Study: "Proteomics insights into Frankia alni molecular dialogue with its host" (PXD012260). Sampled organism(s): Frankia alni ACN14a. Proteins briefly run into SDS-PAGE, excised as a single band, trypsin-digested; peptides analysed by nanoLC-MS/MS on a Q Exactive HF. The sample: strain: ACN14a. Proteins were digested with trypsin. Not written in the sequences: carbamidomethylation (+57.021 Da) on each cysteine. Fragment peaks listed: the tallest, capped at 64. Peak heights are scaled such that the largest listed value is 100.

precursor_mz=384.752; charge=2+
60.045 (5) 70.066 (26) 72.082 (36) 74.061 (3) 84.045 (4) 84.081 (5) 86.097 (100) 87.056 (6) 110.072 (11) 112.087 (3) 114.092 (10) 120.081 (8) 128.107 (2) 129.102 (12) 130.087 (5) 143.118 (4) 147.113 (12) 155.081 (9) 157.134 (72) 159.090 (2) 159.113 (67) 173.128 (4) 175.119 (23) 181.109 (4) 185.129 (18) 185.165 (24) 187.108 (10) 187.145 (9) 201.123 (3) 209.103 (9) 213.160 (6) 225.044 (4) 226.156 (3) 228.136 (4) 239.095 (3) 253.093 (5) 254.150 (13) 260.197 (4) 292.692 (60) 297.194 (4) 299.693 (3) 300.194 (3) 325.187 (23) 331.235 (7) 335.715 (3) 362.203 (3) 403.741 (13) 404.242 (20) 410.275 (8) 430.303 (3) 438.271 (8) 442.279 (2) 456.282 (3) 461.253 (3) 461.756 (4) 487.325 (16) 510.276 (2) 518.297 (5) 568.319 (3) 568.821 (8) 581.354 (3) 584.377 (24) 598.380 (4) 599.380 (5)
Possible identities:
- ALPGVALK [99%]
Mods: none; Chemical formula: C36H65N9O9; Explained intensity: 59%; Backbone bonds with an ion: 6 of 7; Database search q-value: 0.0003
Marked peaks: {"imm(L/I)": 86.097, "a2": 157.134, "y6^2": 292.692, "imm(V)": 72.082, "imm(P)": 70.066, "y6": 584.377, "PGVA internal": 325.187, "b2": 185.129, "y5": 487.325, "PGV internal": 254.150, "y1": 147.113, "y1-18": 129.102, "PG internal": 155.081, "a5": 410.275, "b5": 438.271, "y3": 331.235, "y1-17": 130.087, "imm(K-17)": 84.081, "y2": 260.197, "GVA internal": 228.136, "y4": 430.303}